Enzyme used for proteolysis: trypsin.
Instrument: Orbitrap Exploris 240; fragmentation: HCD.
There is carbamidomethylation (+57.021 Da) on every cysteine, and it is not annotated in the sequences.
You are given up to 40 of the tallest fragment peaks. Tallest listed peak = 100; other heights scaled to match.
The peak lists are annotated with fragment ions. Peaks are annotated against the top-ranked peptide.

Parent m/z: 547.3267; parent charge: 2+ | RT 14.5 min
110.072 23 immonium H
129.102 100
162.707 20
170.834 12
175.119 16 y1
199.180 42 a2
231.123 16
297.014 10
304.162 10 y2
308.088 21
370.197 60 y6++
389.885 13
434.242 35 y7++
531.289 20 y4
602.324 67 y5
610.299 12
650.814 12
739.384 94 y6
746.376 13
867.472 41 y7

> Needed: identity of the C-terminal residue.
Arginine [R].

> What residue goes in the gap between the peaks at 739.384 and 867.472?
The gap is 128.088, which matches lysine (K), residue mass 128.095.

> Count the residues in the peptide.
Residues: 9.

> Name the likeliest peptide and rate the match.
LIKHAVQER
Certainty: 99%